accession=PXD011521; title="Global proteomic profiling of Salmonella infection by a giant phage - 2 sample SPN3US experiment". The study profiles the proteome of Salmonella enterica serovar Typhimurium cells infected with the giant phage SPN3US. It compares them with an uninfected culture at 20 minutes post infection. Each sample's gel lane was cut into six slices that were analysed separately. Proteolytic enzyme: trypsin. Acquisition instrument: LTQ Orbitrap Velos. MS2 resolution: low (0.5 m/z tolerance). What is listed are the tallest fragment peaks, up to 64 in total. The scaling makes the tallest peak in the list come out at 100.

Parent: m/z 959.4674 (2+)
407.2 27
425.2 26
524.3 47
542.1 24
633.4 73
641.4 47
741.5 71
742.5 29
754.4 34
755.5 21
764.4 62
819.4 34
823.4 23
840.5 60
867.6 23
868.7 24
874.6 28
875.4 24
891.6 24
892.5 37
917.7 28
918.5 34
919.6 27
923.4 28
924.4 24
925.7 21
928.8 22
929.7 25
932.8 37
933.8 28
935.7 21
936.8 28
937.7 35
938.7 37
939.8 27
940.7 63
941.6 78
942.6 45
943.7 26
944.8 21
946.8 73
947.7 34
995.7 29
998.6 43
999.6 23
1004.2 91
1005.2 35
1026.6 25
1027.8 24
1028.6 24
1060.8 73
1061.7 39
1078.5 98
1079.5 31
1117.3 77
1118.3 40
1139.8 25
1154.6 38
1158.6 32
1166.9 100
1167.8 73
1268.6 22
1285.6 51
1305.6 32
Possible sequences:
1) ALGELENIWQMPEPYK	0.99
Modifications: none
Theoretical neutral mass: 1916.9342 Da
Mass error: -7.3 ppm
Explained intensity: 24%
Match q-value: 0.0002
Neutral mass: 1916.920 Da
Stretches of unproven order: A1-L2, G3-E6, N7-I8, P12-E13, P14-K16
Fragment ions: 407.2 y3, 633.4 y5, 764.4 y6, 823.4 b8-NH3, 840.5 b8, 867.6 y14++, 892.5 y7, 1026.6 b9, 1078.5 y8, 1079.5 y8 iso1, 1154.6 b10, 1268.6 b11-NH3, 1285.6 b11, 1305.6 y10